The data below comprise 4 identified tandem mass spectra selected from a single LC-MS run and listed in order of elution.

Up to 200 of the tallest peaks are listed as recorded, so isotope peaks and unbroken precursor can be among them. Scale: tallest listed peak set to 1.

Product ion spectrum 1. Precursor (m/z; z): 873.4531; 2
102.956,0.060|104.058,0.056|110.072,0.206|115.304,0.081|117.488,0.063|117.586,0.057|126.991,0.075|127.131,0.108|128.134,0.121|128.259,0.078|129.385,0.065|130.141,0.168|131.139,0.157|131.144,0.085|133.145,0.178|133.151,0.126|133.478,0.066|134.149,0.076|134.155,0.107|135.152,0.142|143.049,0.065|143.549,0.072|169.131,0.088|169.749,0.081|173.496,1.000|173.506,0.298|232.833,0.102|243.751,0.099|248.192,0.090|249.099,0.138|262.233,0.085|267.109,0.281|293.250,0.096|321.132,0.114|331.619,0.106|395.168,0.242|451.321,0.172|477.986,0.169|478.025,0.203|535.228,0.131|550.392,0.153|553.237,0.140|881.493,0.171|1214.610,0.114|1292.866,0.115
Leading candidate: [+42.0106]-SHQTGIQASEDVK[+304.2071]
How sure: 99%
Mods: acetylation on the N-terminus and a TMTpro tag on K13
Share of listed intensity explained: 45%
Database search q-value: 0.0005
From protein: Twinfilin-1 (Twf1, Q91YR1)
Protein's organism: Mus musculus
Residues whose order the peaks leave open: S1-H2, T4-G5, I6-A8, S9-D11
Explained peaks: 451.321 -> y1, 550.392 -> y2, 881.493 -> y5, 267.109 -> b2, 395.168 -> b3, 553.237 -> b5, 249.099 -> b2-H2O, 535.228 -> b5-H2O, 110.072 -> Imm-H, 127.131 -> tag reporter, 128.134 -> tag reporter, 130.141 -> tag reporter, 131.139 -> tag reporter, 131.144 -> tag reporter, 133.145 -> tag reporter, 133.151 -> tag reporter, 134.149 -> tag reporter, 134.155 -> tag reporter, 135.152 -> tag reporter

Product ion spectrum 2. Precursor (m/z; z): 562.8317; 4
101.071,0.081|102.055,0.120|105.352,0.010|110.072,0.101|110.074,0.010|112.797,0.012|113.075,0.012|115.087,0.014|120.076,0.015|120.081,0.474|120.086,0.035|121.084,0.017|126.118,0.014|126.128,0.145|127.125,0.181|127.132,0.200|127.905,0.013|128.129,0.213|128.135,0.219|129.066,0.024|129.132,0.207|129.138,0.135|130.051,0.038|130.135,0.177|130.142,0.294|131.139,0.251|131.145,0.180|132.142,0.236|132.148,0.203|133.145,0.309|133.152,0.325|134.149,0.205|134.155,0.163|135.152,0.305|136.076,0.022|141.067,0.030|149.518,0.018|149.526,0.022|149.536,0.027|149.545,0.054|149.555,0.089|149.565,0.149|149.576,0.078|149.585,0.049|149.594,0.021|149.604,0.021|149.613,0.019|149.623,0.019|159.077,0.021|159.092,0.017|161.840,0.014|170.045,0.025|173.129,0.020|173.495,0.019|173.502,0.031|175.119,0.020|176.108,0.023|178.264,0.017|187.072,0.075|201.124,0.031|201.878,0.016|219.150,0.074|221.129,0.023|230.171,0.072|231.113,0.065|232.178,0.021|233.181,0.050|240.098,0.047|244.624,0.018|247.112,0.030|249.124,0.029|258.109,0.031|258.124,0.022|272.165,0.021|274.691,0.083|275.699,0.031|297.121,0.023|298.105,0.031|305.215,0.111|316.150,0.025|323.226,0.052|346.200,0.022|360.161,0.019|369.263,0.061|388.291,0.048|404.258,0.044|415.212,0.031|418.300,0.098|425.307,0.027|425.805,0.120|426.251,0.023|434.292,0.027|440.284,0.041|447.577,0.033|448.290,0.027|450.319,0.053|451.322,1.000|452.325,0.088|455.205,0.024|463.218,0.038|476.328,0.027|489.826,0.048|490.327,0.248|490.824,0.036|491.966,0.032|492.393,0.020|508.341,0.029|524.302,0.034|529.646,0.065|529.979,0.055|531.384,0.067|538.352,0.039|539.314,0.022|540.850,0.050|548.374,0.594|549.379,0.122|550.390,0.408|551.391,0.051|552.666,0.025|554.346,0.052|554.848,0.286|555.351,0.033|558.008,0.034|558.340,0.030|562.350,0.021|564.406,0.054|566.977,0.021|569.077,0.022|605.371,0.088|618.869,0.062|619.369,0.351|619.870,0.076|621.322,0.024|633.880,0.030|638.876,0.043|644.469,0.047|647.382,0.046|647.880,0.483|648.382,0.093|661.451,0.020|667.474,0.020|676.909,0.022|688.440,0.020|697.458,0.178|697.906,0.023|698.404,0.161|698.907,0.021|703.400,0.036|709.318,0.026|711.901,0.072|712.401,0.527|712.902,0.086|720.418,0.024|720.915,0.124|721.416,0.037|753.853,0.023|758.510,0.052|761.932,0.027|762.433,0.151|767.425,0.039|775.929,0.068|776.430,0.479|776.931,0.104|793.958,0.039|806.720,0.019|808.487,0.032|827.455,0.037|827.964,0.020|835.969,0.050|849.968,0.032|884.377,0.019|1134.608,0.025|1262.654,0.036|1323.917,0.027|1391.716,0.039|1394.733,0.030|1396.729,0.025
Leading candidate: [+304.2071]-K[+304.2071]LEEEGEQFVK[+304.2071]
How sure: 99%
Mods: a TMTpro tag on the N-terminus, a TMTpro tag on K1 and a TMTpro tag on K11
Share of listed intensity explained: 65%
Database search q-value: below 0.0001
From protein: Sterol carrier protein 2 (Scp2, P32020)
Protein's organism: Mus musculus
Residues whose order the peaks leave open: none
Explained peaks: 451.322 -> y1, 550.390 -> y2, 275.699 -> y2 2+, 697.458 -> y3, 369.263 -> b1 2+, 425.805 -> b2 2+, 490.327 -> b3 2+, 554.848 -> b4 2+, 619.369 -> b5 2+, 647.880 -> b6 2+, 712.401 -> b7 2+, 776.430 -> b8 2+, 849.968 -> b9 2+, 434.292 -> y1-NH3, 808.487 -> y4-NH3, 638.876 -> b6-H2O 2+, 703.400 -> b7-H2O 2+, 767.425 -> b8-H2O 2+, 159.077 -> internal-EG-CO, 187.072 -> internal-EG, 240.098 -> internal-EQ-H2O, 258.109 -> internal-EQ, 101.071 -> Imm-Q, 102.055 -> Imm-E, 120.081 -> Imm-F, 305.215 -> tag ion, 126.118 -> tag reporter, 126.128 -> tag reporter, 127.125 -> tag reporter, 127.132 -> tag reporter, 128.129 -> tag reporter, 128.135 -> tag reporter, 129.132 -> tag reporter, 129.138 -> tag reporter, 130.135 -> tag reporter, 130.142 -> tag reporter, 131.139 -> tag reporter, 131.145 -> tag reporter, 132.142 -> tag reporter, 132.148 -> tag reporter, 133.145 -> tag reporter, 133.152 -> tag reporter, 134.149 -> tag reporter, 134.155 -> tag reporter, 135.152 -> tag reporter, 121.084 -> Imm-F isotope, 452.325 -> y1 isotope, 490.824 -> b3 2+ isotope, 551.391 -> y2 isotope, 555.351 -> b4 2+ isotope, 619.870 -> b5 2+ isotope, 648.382 -> b6 2+ isotope, 712.902 -> b7 2+ isotope, 776.931 -> b8 2+ isotope

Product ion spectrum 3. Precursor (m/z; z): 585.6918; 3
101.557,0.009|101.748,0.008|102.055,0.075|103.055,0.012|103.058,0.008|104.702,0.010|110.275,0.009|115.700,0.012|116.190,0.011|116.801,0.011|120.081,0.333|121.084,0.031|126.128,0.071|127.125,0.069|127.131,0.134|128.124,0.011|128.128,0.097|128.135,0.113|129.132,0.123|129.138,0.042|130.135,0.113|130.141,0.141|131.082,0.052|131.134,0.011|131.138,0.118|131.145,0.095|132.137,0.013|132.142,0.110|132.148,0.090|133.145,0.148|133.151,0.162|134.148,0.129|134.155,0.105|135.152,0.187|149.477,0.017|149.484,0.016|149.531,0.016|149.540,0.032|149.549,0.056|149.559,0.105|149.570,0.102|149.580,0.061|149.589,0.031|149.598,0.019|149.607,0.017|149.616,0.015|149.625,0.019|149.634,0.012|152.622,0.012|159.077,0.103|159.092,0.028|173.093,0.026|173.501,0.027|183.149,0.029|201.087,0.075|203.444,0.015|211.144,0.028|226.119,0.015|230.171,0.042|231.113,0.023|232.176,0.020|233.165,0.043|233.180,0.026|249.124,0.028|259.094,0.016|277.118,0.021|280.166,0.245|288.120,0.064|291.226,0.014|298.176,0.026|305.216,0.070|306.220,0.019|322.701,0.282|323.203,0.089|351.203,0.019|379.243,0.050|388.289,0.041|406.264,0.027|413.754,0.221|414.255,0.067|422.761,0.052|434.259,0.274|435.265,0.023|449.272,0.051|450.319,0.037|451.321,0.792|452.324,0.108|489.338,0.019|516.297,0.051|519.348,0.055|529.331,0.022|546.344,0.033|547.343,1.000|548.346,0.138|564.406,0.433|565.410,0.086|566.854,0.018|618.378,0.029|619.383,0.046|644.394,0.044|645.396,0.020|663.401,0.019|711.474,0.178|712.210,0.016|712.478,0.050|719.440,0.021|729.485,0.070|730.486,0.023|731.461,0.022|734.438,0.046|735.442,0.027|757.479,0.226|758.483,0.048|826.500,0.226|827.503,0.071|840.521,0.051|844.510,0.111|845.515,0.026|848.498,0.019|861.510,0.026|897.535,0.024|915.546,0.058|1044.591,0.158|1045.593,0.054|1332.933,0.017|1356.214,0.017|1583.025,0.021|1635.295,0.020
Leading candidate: [+304.2071]-ELPLSAEFLK[+304.2071]
How sure: 99%
Mods: a TMTpro tag on the N-terminus and a TMTpro tag on K10
Share of listed intensity explained: 77%
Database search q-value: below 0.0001
From protein: tRNA (32-2'-O)-methyltransferase regulator THADA (Thada, A8C756)
Protein's organism: Mus musculus
Residues whose order the peaks leave open: none
Explained peaks: 451.321 -> y1, 564.406 -> y2, 711.474 -> y3, 840.521 -> y4, 434.259 -> b1, 547.343 -> b2, 644.394 -> b3, 757.479 -> b4, 844.510 -> b5, 915.546 -> b6, 1044.591 -> b7, 529.331 -> b2-H2O, 826.500 -> b5-H2O, 897.535 -> b6-H2O, 406.264 -> a1, 519.348 -> a2, 729.485 -> a4, 131.082 -> internal-SA-CO, 159.077 -> internal-SA, 173.093 -> internal-AE-CO, 183.149 -> internal-LP-CO, 201.087 -> internal-AE, 211.144 -> internal-LP, 249.124 -> internal-EF-CO, 277.118 -> internal-EF, 280.166 -> internal-PLS-H2O, 288.120 -> internal-SAE, 298.176 -> internal-PLS, 102.055 -> Imm-E, 120.081 -> Imm-F, 305.216 -> tag ion, 126.128 -> tag reporter, 127.125 -> tag reporter, 127.131 -> tag reporter, 128.124 -> tag reporter, 128.128 -> tag reporter, 128.135 -> tag reporter, 129.132 -> tag reporter, 129.138 -> tag reporter, 130.135 -> tag reporter, 130.141 -> tag reporter, 131.134 -> tag reporter, 131.138 -> tag reporter, 131.145 -> tag reporter, 132.137 -> tag reporter, 132.142 -> tag reporter, 132.148 -> tag reporter, 133.145 -> tag reporter, 133.151 -> tag reporter, 134.148 -> tag reporter, 134.155 -> tag reporter, 135.152 -> tag reporter, 103.058 -> Imm-E isotope, 121.084 -> Imm-F isotope, 306.220 -> tag ion isotope, 435.265 -> b1 isotope, 452.324 -> y1 isotope, 548.346 -> b2 isotope, 565.410 -> y2 isotope, 645.396 -> b3 isotope, 712.478 -> y3 isotope, 730.486 -> a4 isotope, 758.483 -> b4 isotope, 827.503 -> b5-H2O isotope, 845.515 -> b5 isotope, 1045.593 -> b7 isotope

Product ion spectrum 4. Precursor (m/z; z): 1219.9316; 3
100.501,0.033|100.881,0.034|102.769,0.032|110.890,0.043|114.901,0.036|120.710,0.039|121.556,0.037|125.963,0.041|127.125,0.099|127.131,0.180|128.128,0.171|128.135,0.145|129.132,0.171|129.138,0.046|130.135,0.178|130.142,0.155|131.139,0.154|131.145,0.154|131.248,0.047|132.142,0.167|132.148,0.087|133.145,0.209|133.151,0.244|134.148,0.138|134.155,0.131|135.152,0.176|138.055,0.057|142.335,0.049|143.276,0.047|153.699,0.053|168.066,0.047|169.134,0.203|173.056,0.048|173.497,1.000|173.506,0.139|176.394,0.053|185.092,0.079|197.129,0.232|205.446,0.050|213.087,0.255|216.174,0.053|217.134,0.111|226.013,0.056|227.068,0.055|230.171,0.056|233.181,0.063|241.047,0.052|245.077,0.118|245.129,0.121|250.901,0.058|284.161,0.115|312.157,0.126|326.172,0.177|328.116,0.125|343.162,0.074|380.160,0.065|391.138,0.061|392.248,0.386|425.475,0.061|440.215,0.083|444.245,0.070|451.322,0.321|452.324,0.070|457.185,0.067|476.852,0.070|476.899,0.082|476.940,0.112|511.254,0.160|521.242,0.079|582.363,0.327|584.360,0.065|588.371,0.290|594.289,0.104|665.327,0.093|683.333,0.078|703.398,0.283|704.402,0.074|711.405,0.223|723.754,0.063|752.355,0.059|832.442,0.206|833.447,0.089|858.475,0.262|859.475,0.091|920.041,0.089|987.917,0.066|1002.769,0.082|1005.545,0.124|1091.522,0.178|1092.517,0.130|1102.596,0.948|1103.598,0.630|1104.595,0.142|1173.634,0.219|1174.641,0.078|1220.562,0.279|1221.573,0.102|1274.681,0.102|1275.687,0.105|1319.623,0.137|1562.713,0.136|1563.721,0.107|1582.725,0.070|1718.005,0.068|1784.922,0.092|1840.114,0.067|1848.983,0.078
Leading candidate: [+304.2071]-SPVDESGDEVQDPDVPVENATAPFFEMK[+304.2071]
How sure: 99%
Mods: a TMTpro tag on the N-terminus and a TMTpro tag on K28
Share of listed intensity explained: 71%
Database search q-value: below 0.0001
Residues whose order the peaks leave open: P2-V3, S6-D8, E9-V10, Q11-D12, P13-V15, P16-A20
Explained peaks: 451.322 -> y1, 582.363 -> y2, 711.405 -> y3, 858.475 -> y4, 1005.545 -> y5, 1102.596 -> y6, 1173.634 -> y7, 1274.681 -> y8, 1784.922 -> y13, 392.248 -> b1, 588.371 -> b3, 703.398 -> b4, 832.442 -> b5, 1091.522 -> b8, 1319.623 -> b10, 1562.713 -> b12, 169.134 -> internal-PV-CO, 173.056 -> internal-GD, 185.092 -> internal-DP-CO, 197.129 -> internal-PV, 213.087 -> internal-DP, 217.134 -> internal-PF-CO, 227.068 -> internal-DE-H2O, 245.077 -> internal-DE, 245.129 -> internal-PF, 312.157 -> internal-PVD, 326.172 -> internal-PVE, 328.116 -> internal-DPD, 343.162 -> internal-VQD, 440.215 -> internal-VQDP, 511.254 -> internal-PVENA, 521.242 -> internal-PFFE, 127.125 -> tag reporter, 127.131 -> tag reporter, 128.128 -> tag reporter, 128.135 -> tag reporter, 129.132 -> tag reporter, 129.138 -> tag reporter, 130.135 -> tag reporter, 130.142 -> tag reporter, 131.139 -> tag reporter, 131.145 -> tag reporter, 132.142 -> tag reporter, 132.148 -> tag reporter, 133.145 -> tag reporter, 133.151 -> tag reporter, 134.148 -> tag reporter, 134.155 -> tag reporter, 135.152 -> tag reporter, 452.324 -> y1 isotope, 704.402 -> b4 isotope, 833.447 -> b5 isotope, 859.475 -> y4 isotope, 1092.517 -> b8 isotope, 1103.598 -> y6 isotope, 1104.595 -> y6 2nd isotope, 1174.641 -> y7 isotope, 1275.687 -> y8 isotope, 1563.721 -> b12 isotope

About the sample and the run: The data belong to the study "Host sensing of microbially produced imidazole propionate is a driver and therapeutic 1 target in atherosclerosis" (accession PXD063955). The analysed material came from Mus musculus. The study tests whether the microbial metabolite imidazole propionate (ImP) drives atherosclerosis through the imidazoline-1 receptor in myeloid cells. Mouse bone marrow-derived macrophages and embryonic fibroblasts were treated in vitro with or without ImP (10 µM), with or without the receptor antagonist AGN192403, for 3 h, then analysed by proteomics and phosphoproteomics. Cleaved with trypsin. Instrument: Orbitrap Fusion (fragmentation by HCD).